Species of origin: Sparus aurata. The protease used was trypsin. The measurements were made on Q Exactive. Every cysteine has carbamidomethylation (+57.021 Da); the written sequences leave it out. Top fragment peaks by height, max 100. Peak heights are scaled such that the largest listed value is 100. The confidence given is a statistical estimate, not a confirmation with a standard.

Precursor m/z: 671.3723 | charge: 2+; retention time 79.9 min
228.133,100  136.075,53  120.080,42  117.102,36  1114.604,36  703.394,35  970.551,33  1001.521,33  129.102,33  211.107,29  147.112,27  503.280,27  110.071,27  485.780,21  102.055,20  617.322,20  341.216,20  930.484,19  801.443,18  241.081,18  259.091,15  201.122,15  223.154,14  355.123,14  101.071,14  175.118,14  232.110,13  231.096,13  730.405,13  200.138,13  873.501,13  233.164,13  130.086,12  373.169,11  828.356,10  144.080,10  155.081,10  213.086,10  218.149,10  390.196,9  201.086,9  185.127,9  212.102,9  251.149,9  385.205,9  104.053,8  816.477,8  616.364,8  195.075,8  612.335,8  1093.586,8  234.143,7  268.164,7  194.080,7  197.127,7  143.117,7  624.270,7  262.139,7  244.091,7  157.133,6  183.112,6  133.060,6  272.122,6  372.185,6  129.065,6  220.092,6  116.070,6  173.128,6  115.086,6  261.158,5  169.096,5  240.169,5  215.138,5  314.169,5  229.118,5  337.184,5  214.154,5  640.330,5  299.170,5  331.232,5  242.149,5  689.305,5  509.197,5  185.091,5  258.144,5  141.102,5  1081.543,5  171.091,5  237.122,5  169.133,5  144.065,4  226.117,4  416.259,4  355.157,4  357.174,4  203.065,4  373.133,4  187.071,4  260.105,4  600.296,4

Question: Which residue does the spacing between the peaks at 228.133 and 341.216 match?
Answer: Gap of 113.083 observed, consistent with residue mass 113.084 for leucine or isoleucine (L/I).

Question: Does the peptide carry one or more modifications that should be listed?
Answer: Negative.

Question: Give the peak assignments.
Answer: b2 = 228.133, y10 = 1114.604, y9 = 1001.521, y1-H2O = 129.102, b2-NH3 = 211.107, y1 = 147.112, y4 = 503.280, immonium E = 102.055, y5 = 617.322, b3 = 341.216, y8 = 930.484, y7 = 801.443, immonium Q = 101.071, y6 = 730.405, a2 = 200.138, y1-NH3 = 130.086, y3-NH3 = 373.169, y3 = 390.196, int LAEA = 385.205, b6 = 612.335, y2 = 262.139, int AEA = 272.122, y3-H2O = 372.185, int LAE = 314.169, int AIN = 299.170, int LQD = 357.174, y5-NH3 = 600.296

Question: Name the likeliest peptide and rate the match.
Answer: VQLAEAINLQDK (confidence 0.99)
Another precursor seems to contribute: EENPGISIGDIAK [z=2] - y2 = 218.149, b2 = 259.091, y3 = 331.232, b3 = 373.133, y6 = 616.364, y7 = 703.394, y8 = 816.477, y9 = 873.501, y10 = 970.551